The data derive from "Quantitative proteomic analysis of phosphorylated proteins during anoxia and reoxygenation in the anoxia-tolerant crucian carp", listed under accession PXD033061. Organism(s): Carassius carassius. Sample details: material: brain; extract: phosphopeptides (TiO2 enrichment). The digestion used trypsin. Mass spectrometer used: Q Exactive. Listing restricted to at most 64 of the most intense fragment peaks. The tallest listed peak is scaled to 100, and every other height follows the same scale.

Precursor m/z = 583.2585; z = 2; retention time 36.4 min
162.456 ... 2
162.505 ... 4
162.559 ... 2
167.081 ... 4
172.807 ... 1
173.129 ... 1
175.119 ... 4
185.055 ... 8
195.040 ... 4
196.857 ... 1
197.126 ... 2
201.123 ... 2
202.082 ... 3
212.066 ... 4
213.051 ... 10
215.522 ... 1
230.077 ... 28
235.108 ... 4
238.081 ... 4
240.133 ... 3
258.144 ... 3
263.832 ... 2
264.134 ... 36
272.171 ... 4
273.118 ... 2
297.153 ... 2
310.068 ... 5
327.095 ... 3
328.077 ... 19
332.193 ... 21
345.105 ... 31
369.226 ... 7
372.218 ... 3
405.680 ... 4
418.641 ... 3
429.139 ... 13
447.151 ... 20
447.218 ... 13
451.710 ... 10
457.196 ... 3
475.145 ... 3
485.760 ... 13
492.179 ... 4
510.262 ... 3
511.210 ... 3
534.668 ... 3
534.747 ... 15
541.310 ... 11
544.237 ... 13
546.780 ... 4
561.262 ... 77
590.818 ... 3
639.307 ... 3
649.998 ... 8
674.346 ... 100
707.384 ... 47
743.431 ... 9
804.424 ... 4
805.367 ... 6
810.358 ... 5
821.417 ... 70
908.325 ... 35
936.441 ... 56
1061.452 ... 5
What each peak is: 332.19 (y3), 447.22 (y4), 561.26 (y5), 674.35 (y6), 821.42 (y7), 936.44 (y8), 230.08 (b2), 345.11 (b3), 492.18 (b4), 258.14 (y2-NH3), 544.24 (y5-NH3), 212.07 (b2-H2O), 213.05 (b2-NH3), 327.10 (b3-H2O), 328.08 (b3-NH3), 475.15 (b4-NH3), 202.08 (a2)
Best hit: DNDFINDGQK, very high
Modified residues: none
Calculated monoisotopic mass: 1164.5047 Da
Explained intensity: 58%
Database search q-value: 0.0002
Precursor neutral mass: 1164.502 Da